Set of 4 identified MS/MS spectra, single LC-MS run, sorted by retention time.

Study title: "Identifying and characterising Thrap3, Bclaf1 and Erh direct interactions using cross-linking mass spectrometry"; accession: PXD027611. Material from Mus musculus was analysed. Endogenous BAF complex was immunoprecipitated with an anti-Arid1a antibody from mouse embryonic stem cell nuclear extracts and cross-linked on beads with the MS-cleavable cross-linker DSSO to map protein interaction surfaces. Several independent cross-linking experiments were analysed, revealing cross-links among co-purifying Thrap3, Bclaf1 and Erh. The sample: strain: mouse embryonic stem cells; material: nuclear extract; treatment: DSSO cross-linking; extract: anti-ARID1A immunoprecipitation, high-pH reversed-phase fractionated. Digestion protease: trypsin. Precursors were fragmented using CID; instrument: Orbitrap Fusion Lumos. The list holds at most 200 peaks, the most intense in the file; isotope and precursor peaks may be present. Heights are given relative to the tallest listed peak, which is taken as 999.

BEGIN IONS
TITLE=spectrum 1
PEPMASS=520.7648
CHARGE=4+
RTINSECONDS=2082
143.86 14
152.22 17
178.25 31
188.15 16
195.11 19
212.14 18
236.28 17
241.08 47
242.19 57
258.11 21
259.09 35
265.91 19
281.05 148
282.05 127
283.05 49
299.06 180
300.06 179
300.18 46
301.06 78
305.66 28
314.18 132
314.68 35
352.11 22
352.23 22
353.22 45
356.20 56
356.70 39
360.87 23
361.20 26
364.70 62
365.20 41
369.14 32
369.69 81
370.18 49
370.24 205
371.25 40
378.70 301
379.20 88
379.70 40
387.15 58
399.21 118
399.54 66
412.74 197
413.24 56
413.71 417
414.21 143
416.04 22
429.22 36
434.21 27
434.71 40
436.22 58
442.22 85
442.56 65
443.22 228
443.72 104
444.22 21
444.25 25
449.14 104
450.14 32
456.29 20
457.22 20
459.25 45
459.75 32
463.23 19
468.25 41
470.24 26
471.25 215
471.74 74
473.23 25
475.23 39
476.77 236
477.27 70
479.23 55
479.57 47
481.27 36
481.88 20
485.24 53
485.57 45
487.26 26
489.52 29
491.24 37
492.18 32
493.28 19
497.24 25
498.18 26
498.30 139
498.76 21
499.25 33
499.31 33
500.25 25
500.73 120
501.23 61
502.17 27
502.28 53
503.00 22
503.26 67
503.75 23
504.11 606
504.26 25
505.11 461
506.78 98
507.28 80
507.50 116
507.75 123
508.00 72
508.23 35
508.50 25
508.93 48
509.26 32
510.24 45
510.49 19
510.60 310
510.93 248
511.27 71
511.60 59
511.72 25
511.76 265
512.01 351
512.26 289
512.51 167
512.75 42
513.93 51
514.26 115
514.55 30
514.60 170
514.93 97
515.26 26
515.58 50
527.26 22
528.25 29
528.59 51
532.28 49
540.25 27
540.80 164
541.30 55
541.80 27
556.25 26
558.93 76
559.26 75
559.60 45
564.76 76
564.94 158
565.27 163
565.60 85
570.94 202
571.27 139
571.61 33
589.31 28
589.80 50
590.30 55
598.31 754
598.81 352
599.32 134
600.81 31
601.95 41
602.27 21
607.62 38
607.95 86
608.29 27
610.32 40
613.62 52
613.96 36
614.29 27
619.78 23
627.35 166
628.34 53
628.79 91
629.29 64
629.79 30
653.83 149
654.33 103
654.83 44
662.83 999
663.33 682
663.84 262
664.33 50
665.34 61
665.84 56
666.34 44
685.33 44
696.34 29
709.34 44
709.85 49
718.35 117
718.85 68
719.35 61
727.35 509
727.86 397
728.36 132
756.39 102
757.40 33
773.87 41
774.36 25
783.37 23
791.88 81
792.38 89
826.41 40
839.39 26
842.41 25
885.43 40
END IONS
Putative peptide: KLQQEEEDQQLALQSHR (99%)
Error: -2.1 ppm | Measured neutral mass: 2079.030 Da | Order not fixed by the main ion series: K1-L2, A12-Q14, S15-R17
Matched peaks:
- EE-H2O internal, 241.08
- b2, 242.19
- QE internal, 258.11
- EE internal, 259.09
- b5-NH3²⁺, 305.66
- b5²⁺, 314.18
- b5²⁺ isotope, 314.68
- b3-H2O, 352.23
- b3-NH3, 353.22
- y6²⁺, 356.20
- y6²⁺ isotope, 356.70
- y9³⁺, 360.87
- y9³⁺ isotope, 361.20
- QEE-H2O internal, 369.14
- b6-H2O²⁺, 369.69
- b6-NH3²⁺, 370.18
- b3, 370.24
- b3 isotope, 371.25
- b6²⁺, 378.70
- b6²⁺ isotope, 379.20
- b6²⁺ 2nd isotope, 379.70
- QEE internal, 387.15
- y3, 399.21
- y7²⁺, 412.74
- y7²⁺ isotope, 413.24
- b7-H2O²⁺, 434.21
- b7-NH3²⁺, 434.71
- y11³⁺, 442.22
- y11³⁺ isotope, 442.56
- b7²⁺, 443.22
- b7²⁺ isotope, 443.72
- b7²⁺ 2nd isotope, 444.22
- y8-NH3²⁺, 468.25
- y8²⁺, 476.77
- y8²⁺ isotope, 477.27
- b4-NH3, 481.27
- y12³⁺, 485.24
- y12³⁺ isotope, 485.57
- b4, 498.30
- LQQE internal, 499.25
- b4 isotope, 499.31
- b8²⁺, 500.73
- b8²⁺ isotope, 501.23
- y4-NH3, 510.24
- y13³⁺, 528.25
- y13³⁺ isotope, 528.59
- y9-NH3²⁺, 532.28
- y9²⁺, 540.80
- y9²⁺ isotope, 541.30
- y9²⁺ 2nd isotope, 541.80
- b9²⁺, 564.76
- y14³⁺, 570.94
- y14³⁺ isotope, 571.27
- y14³⁺ 2nd isotope, 571.61
- y10-H2O²⁺, 589.31
- y10-NH3²⁺, 589.80
- y10-NH3²⁺ isotope, 590.30
- y10²⁺, 598.31
- y10²⁺ isotope, 598.81
- y10²⁺ 2nd isotope, 599.32
- b5-NH3, 610.32
- y15³⁺, 613.62
- y15³⁺ isotope, 613.96
- y15³⁺ 2nd isotope, 614.29
- b10-H2O²⁺, 619.78
- b5, 627.35
- b5 isotope, 628.34
- b10²⁺, 628.79
- b10²⁺ isotope, 629.29
- b10²⁺ 2nd isotope, 629.79
- y11-H2O²⁺, 653.83
- y11-H2O²⁺ isotope, 654.33
- y11-H2O²⁺ 2nd isotope, 654.83
- y11²⁺, 662.83
- y11²⁺ isotope, 663.33
- y11²⁺ 2nd isotope, 663.84
- y11²⁺ 3rd isotope, 664.33
- b11²⁺, 685.33
- y12-H2O²⁺, 718.35
- y12-H2O²⁺ isotope, 718.85
- y12-H2O²⁺ 2nd isotope, 719.35
- y12²⁺, 727.35
- y12²⁺ isotope, 727.86
- y12²⁺ 2nd isotope, 728.36
- b6, 756.39
- y13-NH3²⁺, 783.37
- y13²⁺, 791.88
- y13²⁺ isotope, 792.38
- b7, 885.43

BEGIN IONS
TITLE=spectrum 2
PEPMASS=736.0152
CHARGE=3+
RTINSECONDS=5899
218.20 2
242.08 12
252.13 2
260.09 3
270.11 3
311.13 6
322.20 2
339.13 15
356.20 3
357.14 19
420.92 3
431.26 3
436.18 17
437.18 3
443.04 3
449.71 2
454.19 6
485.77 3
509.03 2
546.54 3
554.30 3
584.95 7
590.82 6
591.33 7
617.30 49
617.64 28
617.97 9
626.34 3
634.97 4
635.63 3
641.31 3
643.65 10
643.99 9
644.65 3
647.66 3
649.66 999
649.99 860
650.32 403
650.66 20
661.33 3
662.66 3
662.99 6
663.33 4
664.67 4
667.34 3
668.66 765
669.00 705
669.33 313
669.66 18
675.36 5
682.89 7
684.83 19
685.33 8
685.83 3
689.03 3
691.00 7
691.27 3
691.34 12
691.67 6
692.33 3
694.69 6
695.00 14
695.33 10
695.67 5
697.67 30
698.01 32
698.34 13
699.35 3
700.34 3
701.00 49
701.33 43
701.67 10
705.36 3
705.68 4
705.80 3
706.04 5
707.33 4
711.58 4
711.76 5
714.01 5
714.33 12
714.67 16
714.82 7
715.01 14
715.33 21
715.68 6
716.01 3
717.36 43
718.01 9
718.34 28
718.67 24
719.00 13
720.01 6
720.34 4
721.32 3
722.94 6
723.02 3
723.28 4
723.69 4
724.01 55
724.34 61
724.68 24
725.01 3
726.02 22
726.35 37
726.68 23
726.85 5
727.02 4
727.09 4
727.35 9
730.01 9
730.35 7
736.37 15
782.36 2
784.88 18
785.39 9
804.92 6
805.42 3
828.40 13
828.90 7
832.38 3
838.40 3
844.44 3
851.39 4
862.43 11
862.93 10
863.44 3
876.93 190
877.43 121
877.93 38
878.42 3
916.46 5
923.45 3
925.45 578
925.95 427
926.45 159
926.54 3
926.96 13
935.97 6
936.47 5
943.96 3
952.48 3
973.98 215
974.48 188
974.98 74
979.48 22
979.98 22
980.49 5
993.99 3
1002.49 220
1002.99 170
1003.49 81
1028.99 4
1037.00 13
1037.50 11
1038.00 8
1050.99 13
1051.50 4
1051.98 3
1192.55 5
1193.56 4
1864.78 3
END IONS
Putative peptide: DSGPPPSTVSEAEFEEIMKR (90%)
Error: -1.0 ppm | Measured neutral mass: 2205.024 Da | Order not fixed by the main ion series: T8-V9, E11-E13, F14-R20
Matched peaks:
- b3-H2O, 242.08
- GPP internal, 252.13
- b3, 260.09
- b4-H2O, 339.13
- b4, 357.14
- b5-H2O, 436.18
- b5-H2O isotope, 437.18
- b5, 454.19
- y10²⁺, 641.31
- y17³⁺, 649.66
- y17³⁺ isotope, 649.99
- y17³⁺ 2nd isotope, 650.32
- y17³⁺ 3rd isotope, 650.66
- y18³⁺, 668.66
- y18³⁺ isotope, 669.00
- y18³⁺ 2nd isotope, 669.33
- y18³⁺ 3rd isotope, 669.66
- y11²⁺, 684.83
- y11²⁺ isotope, 685.33
- y11²⁺ 2nd isotope, 685.83
- y19³⁺, 697.67
- y19³⁺ isotope, 698.01
- y19³⁺ 2nd isotope, 698.34
- b8-H2O, 721.32
- precursor-H2O³⁺, 730.01
- precursor-H2O³⁺ isotope, 730.35
- y13²⁺, 784.88
- y13²⁺ isotope, 785.39
- y14²⁺, 828.40
- y14²⁺ isotope, 828.90
- y15²⁺, 876.93
- y15²⁺ isotope, 877.43
- y15²⁺ 2nd isotope, 877.93
- y15²⁺ 3rd isotope, 878.42
- y16-H2O²⁺, 916.46
- y16²⁺, 925.45
- y16²⁺ isotope, 925.95
- y16²⁺ 2nd isotope, 926.45
- y16²⁺ 3rd isotope, 926.96
- y7, 952.48
- y17²⁺, 973.98
- y17²⁺ isotope, 974.48
- y17²⁺ 2nd isotope, 974.98
- y18²⁺, 1002.49
- y18²⁺ isotope, 1002.99
- y18²⁺ 2nd isotope, 1003.49
- y19-H2O²⁺, 1037.00
- y19-H2O²⁺ isotope, 1037.50
- y19-H2O²⁺ 2nd isotope, 1038.00

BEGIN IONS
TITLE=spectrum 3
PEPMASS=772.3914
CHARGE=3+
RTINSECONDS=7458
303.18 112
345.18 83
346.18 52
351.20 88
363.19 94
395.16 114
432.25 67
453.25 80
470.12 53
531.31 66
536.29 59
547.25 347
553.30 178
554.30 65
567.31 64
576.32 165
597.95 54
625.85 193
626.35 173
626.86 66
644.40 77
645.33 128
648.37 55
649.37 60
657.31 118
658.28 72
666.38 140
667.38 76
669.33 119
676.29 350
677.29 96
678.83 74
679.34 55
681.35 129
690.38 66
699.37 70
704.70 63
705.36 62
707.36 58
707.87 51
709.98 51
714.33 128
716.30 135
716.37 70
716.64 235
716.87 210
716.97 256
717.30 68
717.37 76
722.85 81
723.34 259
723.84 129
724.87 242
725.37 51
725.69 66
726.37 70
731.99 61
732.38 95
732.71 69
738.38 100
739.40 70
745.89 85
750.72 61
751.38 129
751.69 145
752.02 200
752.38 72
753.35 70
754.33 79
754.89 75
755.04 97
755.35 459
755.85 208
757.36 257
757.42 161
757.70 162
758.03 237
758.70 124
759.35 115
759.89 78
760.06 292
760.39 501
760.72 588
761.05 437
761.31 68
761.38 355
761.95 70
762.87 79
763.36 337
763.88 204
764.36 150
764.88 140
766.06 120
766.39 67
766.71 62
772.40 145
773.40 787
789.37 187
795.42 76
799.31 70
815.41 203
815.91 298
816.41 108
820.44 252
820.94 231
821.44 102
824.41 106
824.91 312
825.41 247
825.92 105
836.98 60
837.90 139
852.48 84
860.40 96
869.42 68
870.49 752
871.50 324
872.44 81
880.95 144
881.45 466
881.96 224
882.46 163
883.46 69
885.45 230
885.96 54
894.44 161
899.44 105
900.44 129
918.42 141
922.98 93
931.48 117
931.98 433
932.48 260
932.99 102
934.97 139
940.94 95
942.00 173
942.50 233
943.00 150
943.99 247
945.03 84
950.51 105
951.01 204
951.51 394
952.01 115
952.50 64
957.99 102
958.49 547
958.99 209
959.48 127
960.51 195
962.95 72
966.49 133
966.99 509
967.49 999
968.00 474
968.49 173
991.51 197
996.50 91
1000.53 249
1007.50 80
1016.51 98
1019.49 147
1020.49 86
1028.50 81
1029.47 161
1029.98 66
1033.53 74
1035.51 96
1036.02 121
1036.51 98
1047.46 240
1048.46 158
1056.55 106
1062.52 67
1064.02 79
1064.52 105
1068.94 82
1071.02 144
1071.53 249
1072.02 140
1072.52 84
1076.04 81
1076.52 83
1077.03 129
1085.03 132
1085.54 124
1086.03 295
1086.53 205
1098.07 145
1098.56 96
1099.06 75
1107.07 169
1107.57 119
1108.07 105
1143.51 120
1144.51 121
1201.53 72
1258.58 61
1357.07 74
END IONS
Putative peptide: TPSVTSLALPTTVEELEDEGAR (90%)
Error: -0.7 ppm | Measured neutral mass: 2314.152 Da | Order not fixed by the main ion series: T1-L7, P10-V13, D18-E19, G20-R22
Matched peaks:
- y3, 303.18
- y5, 547.25
- y6-H2O, 658.28
- y6, 676.29
- y6 isotope, 677.29
- y13-H2O²⁺, 714.33
- y13²⁺, 723.34
- y13²⁺ isotope, 723.84
- b8-H2O, 739.40
- b8, 757.42
- precursor-NH3³⁺, 766.71
- y7, 789.37
- y15²⁺, 815.41
- y15²⁺ isotope, 815.91
- y15²⁺ 2nd isotope, 816.41
- b9-H2O, 852.48
- b9, 870.49
- b9 isotope, 871.50
- y8, 918.42
- y9, 1047.46
- y9 isotope, 1048.46

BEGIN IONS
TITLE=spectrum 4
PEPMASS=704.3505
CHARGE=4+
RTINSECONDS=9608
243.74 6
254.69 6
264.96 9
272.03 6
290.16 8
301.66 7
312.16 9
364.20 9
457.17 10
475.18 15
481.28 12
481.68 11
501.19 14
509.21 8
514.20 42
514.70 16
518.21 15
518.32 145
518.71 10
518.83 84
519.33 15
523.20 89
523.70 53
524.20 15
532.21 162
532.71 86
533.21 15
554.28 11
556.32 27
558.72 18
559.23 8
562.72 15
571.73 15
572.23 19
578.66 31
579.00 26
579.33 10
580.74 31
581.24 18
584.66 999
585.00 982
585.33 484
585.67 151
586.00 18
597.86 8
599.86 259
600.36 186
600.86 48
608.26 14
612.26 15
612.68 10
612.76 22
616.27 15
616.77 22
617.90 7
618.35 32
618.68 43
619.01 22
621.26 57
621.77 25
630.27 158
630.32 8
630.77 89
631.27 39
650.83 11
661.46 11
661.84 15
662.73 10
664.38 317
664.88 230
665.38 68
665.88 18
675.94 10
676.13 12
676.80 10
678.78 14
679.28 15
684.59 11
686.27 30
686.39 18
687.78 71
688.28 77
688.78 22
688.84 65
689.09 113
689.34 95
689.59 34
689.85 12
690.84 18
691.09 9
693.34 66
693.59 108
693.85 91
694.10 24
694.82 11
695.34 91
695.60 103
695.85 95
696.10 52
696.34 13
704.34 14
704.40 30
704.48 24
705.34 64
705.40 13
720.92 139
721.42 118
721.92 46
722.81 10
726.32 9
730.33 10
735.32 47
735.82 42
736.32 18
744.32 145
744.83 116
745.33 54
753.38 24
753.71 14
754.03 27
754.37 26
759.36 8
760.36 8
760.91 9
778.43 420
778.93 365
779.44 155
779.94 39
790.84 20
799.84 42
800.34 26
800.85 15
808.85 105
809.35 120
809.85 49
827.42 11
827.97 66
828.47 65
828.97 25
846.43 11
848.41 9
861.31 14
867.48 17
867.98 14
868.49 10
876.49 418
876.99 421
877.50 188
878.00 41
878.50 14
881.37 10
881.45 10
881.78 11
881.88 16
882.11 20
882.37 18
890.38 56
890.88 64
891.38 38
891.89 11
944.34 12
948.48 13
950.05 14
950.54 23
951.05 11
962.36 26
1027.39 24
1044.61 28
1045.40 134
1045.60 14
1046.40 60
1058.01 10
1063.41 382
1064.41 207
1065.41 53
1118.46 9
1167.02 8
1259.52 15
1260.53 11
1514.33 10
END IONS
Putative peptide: GDYWHSDTTPVDLEYPLLRPVGQR (90%)
Error: -1.6 ppm | Measured neutral mass: 2813.373 Da | Order not fixed by the main ion series: G1-D2, Y3-D7, P16-R19, P20-R24
Matched peaks:
- PVD internal, 312.16
- b8²⁺, 481.68
- y9²⁺, 518.32
- y9²⁺ isotope, 518.83
- y9²⁺ 2nd isotope, 519.33
- b9-H2O²⁺, 523.20
- b9-H2O²⁺ isotope, 523.70
- b9-H2O²⁺ 2nd isotope, 524.20
- b9²⁺, 532.21
- b9²⁺ isotope, 532.71
- b9²⁺ 2nd isotope, 533.21
- PVDLE internal, 554.28
- y5, 556.32
- b10-H2O²⁺, 571.73
- b10-H2O²⁺ isotope, 572.23
- b10²⁺, 580.74
- b10²⁺ isotope, 581.24
- y15³⁺, 584.66
- y15³⁺ isotope, 585.00
- y15³⁺ 2nd isotope, 585.33
- y15³⁺ 3rd isotope, 585.67
- y10²⁺, 599.86
- y10²⁺ isotope, 600.36
- y10²⁺ 2nd isotope, 600.86
- y16³⁺, 618.35
- y16³⁺ isotope, 618.68
- y16³⁺ 2nd isotope, 619.01
- b11-H2O²⁺, 621.26
- b11-H2O²⁺ isotope, 621.77
- b11²⁺, 630.27
- b11²⁺ isotope, 630.77
- b11²⁺ 2nd isotope, 631.27
- y11²⁺, 664.38
- y11²⁺ isotope, 664.88
- y11²⁺ 2nd isotope, 665.38
- y11²⁺ 3rd isotope, 665.88
- b12-H2O²⁺, 678.78
- b12-H2O²⁺ isotope, 679.28
- b12²⁺, 687.78
- b12²⁺ isotope, 688.28
- b12²⁺ 2nd isotope, 688.78
- y12²⁺, 720.92
- y12²⁺ isotope, 721.42
- y12²⁺ 2nd isotope, 721.92
- b13-H2O²⁺, 735.32
- b13-H2O²⁺ isotope, 735.82
- b13-H2O²⁺ 2nd isotope, 736.32
- b13²⁺, 744.32
- b13²⁺ isotope, 744.83
- b13²⁺ 2nd isotope, 745.33
- y13²⁺, 778.43
- y13²⁺ isotope, 778.93
- y13²⁺ 2nd isotope, 779.44
- y13²⁺ 3rd isotope, 779.94
- b14-H2O²⁺, 799.84
- b14-H2O²⁺ isotope, 800.34
- b14²⁺, 808.85
- b14²⁺ isotope, 809.35
- b14²⁺ 2nd isotope, 809.85
- y14²⁺, 827.97
- y14²⁺ isotope, 828.47
- y14²⁺ 2nd isotope, 828.97
- b7, 861.31
- y15-H2O²⁺, 867.48
- y15-H2O²⁺ isotope, 867.98
- y15-H2O²⁺ 2nd isotope, 868.49
- y15²⁺, 876.49
- y15²⁺ isotope, 876.99
- y15²⁺ 2nd isotope, 877.50
- y15²⁺ 3rd isotope, 878.00
- b15-H2O²⁺, 881.37
- y22³⁺, 881.45
- y22³⁺ isotope, 881.78
- b15²⁺, 890.38
- b15²⁺ isotope, 890.88
- b15²⁺ 2nd isotope, 891.38
- b15²⁺ 3rd isotope, 891.89
- b8-H2O, 944.34
- b8, 962.36
- b9-H2O, 1045.40
- b9-H2O isotope, 1046.40
- b9, 1063.41
- b9 isotope, 1064.41
- b9 2nd isotope, 1065.41
- b11, 1259.52
- b11 isotope, 1260.53